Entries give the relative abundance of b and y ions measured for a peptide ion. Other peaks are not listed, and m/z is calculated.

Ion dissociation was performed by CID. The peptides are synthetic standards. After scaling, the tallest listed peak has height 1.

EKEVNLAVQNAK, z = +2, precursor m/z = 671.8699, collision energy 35
[218.150, 0.04] [y2]
[258.145, 0.09] [b2]
[332.193, 0.10] [y3]
[357.195, 0.05] [b6 2+]
[372.224, 0.08] [y7 2+]
[387.187, 0.15] [b3]
[392.714, 0.03] [b7 2+]
[429.246, 0.05] [y8 2+]
[442.248, 0.11] [b8 2+]
[460.251, 0.31] [y4]
[486.256, 0.13] [b4]
[506.277, 0.02] [b9 2+]
[543.301, 0.14] [y10 2+]
[559.320, 0.53] [y5]
[563.299, 0.04] [b10 2+]
[598.817, 0.14] [b11 2+]
[600.299, 0.12] [b5]
[607.349, 0.35] [y11 2+]
[630.357, 1.00] [y6]
[713.383, 0.11] [b6]
[743.441, 0.42] [y7]
[784.420, 0.11] [b7]
[857.484, 0.95] [y8]
[883.488, 0.17] [b8]
[956.552, 0.51] [y9]
[1011.547, 0.10] [b9]
[1085.595, 0.56] [y10]
[1125.590, 0.03] [b10]
[1196.627, 0.10] [b11]
[1213.690, 0.02] [y11]

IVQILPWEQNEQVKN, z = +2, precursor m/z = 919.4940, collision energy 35
[261.156, 0.01] [y2]
[341.218, 0.10] [b3]
[360.224, 0.01] [y3]
[454.302, 0.13] [b4]
[488.283, 0.02] [y4]
[567.386, 0.24] [b5]
[617.325, 0.02] [y5]
[636.304, 0.02] [y10 2+]
[664.439, 0.02] [b6]
[692.846, 0.01] [y11 2+]
[731.368, 0.03] [y6]
[749.388, 0.01] [y12 2+]
[813.418, 0.11] [y13 2+]
[850.519, 0.02] [b7]
[853.467, 0.07] [b14 2+]
[859.427, 0.04] [y7]
[862.952, 0.03] [y14 2+]
[979.561, 0.03] [b8]
[988.469, 0.04] [y8]
[1107.620, 0.03] [b9]
[1174.549, 0.02] [y9]
[1221.663, 0.01] [b10]
[1271.601, 1.00] [y10]
[1350.705, 0.03] [b11]
[1384.686, 0.12] [y11]
[1478.764, 0.03] [b12]
[1497.770, 0.03] [y12]
[1577.832, 0.11] [b13]

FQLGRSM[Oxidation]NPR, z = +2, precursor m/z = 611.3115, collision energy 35
[175.119, 0.01] [y1]
[272.172, 0.09] [y2]
[276.134, 0.14] [b2]
[386.215, 0.04] [y3]
[389.218, 0.03] [b3]
[417.206, 0.01] [y7 2+]
[446.240, 0.01] [b4]
[473.748, 0.04] [y8 2+]
[475.729, 0.04] [b8 2+]
[524.256, 0.02] [b9 2+]
[533.250, 0.04] [y4]
[537.777, 0.01] [y9 2+]
[602.341, 1.00] [b5]
[620.282, 0.08] [y5]
[689.373, 0.03] [b6]
[776.383, 0.01] [y6]
[833.405, 0.05] [y7]
[836.408, 0.03] [b7]
[946.489, 0.02] [y8]
[950.451, 0.17] [b8]
[1047.504, 0.04] [b9]
[1074.547, 0.01] [y9]

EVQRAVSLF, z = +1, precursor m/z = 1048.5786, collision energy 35
[357.177, 0.01] [b3]
[513.278, 0.24] [b4]
[584.315, 0.08] [b5]
[683.383, 0.13] [b6]
[692.409, 0.09] [y6]
[770.416, 0.20] [b7]
[820.468, 0.09] [y7]
[883.500, 1.00] [b8]
[919.536, 0.85] [y8]

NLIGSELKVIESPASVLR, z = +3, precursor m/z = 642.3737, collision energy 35
[228.134, 0.17] [b2]
[237.655, 0.03] [y4 2+]
[288.203, 0.04] [y2]
[321.700, 0.11] [y6 2+]
[341.218, 0.23] [b3]
[365.216, 0.10] [y7 2+]
[387.271, 0.04] [y3]
[398.240, 0.04] [b4]
[428.250, 0.04] [b8 2+]
[429.738, 0.01] [y8 2+]
[474.303, 0.08] [y4]
[477.785, 0.13] [b9 2+]
[485.272, 0.07] [b5]
[486.280, 0.06] [y9 2+]
[534.327, 0.14] [b10 2+]
[535.814, 0.08] [y10 2+]
[545.341, 0.07] [y5]
[598.848, 0.18] [b11 2+]
[599.861, 0.18] [y11 2+]
[614.314, 0.15] [b6]
[656.403, 0.04] [y12 2+]
[720.925, 0.11] [y13 2+]
[726.409, 0.14] [b14 2+]
[727.398, 0.23] [b7]
[729.425, 0.23] [y7]
[764.441, 0.06] [y14 2+]
[769.925, 0.04] [b15 2+]
[792.951, 1.00] [y15 2+]
[819.459, 0.01] [b16 2+]
[849.493, 0.69] [y16 2+]
[855.493, 0.07] [b8]
[858.468, 0.31] [y8]
[876.001, 0.03] [b17 2+]
[906.035, 0.01] [y17 2+]
[954.562, 0.21] [b9]
[971.552, 0.06] [y9]
[1067.646, 0.06] [b10]
[1196.688, 0.04] [b11]
[1283.721, 0.03] [b12]

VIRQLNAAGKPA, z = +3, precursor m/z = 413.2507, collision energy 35
[158.105, 0.01] [y3 2+]
[185.134, 0.16] [b3 2+]
[187.108, 0.08] [y2]
[213.160, 0.13] [b2]
[222.134, 0.04] [y5 2+]
[249.163, 0.03] [b4 2+]
[257.653, 0.09] [y6 2+]
[305.705, 0.07] [b5 2+]
[314.674, 0.11] [y7 2+]
[315.203, 0.07] [y3]
[362.727, 0.48] [b6 2+]
[369.261, 0.16] [b3]
[371.216, 0.04] [y8 2+]
[372.224, 0.78] [y4]
[398.245, 0.43] [b7 2+]
[433.764, 0.19] [b8 2+]
[435.246, 0.03] [y9 2+]
[443.261, 0.46] [y5]
[497.319, 0.05] [b4]
[513.296, 0.92] [y10 2+]
[514.298, 1.00] [y6]
[526.322, 0.04] [b10 2+]
[569.838, 0.23] [y11 2+]
[574.849, 0.02] [b11 2+]
[610.404, 0.09] [b5]
[628.341, 0.10] [y7]
[724.446, 0.05] [b6]
[795.484, 0.03] [b7]

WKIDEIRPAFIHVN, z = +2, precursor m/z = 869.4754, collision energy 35
[315.182, 0.01] [b2]
[369.188, 0.06] [y3]
[399.219, 0.03] [y7 2+]
[428.266, 0.03] [b3]
[543.293, 0.08] [b4]
[555.309, 0.03] [b9 2+]
[629.341, 0.05] [y5]
[672.335, 0.05] [b5]
[685.385, 0.05] [b11 2+]
[700.378, 0.03] [y6]
[712.388, 0.10] [y12 2+]
[753.914, 0.58] [b12 2+]
[776.436, 0.15] [y13 2+]
[785.419, 0.10] [b6]
[797.430, 0.25] [y7]
[803.449, 1.00] [b13 2+]
[941.520, 0.09] [b7]
[953.532, 0.08] [y8]
[1038.573, 0.04] [b8]
[1066.616, 0.09] [y9]
[1109.610, 0.04] [b9]
[1195.658, 0.08] [y10]
[1256.679, 0.08] [b10]
[1310.685, 0.09] [y11]
[1369.763, 0.13] [b11]
[1423.769, 0.06] [y12]
[1506.822, 0.01] [b12]

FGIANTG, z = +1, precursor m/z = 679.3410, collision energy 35
[291.130, 0.11] [y3]
[318.181, 0.15] [b3]
[362.167, 0.11] [y4]
[389.218, 0.34] [b4]
[475.251, 0.26] [y5]
[503.261, 0.70] [b5]
[532.273, 0.06] [y6]
[604.309, 1.00] [b6]

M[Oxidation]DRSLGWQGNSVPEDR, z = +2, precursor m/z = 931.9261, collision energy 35
[290.146, 0.06] [y2]
[516.241, 0.17] [y4]
[800.895, 1.00] [y14 2+]
[1347.611, 0.11] [b12]
[1573.706, 0.11] [b14]
[1688.733, 0.17] [b15]

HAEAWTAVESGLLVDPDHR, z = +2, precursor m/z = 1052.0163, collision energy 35
[312.178, 0.20] [y2]
[338.146, 0.01] [b3]
[409.183, 0.03] [b4]
[524.258, 0.63] [y4]
[541.749, 0.01] [b10 2+]
[595.262, 0.06] [b5]
[639.284, 0.19] [y5]
[668.846, 0.02] [y12 2+]
[696.310, 0.05] [b6]
[704.365, 0.01] [y13 2+]
[732.878, 0.01] [b14 2+]
[738.353, 0.11] [y6]
[767.347, 0.10] [b7]
[838.918, 0.04] [b16 2+]
[847.928, 0.01] [y15 2+]
[851.437, 0.18] [y7]
[866.416, 0.18] [b8]
[883.447, 0.02] [y16 2+]
[896.431, 0.08] [b17 2+]
[947.968, 0.11] [y17 2+]
[964.521, 0.06] [y8]
[983.487, 0.06] [y18 2+]
[995.458, 0.17] [b9]
[1021.543, 0.17] [y9]
[1082.490, 0.09] [b10]
[1108.575, 0.22] [y10]
[1139.512, 0.03] [b11]
[1237.617, 0.23] [y11]
[1252.596, 0.21] [b12]
[1336.686, 0.19] [y12]
[1365.680, 0.19] [b13]
[1407.723, 0.15] [y13]
[1464.748, 0.46] [b14]
[1508.770, 0.18] [y14]
[1579.775, 1.00] [b15]
[1676.828, 0.04] [b16]
[1694.850, 0.10] [y15]
[1765.887, 0.12] [y16]
[1791.855, 0.30] [b17]
[1894.929, 0.05] [y17]
[1928.914, 0.07] [b18]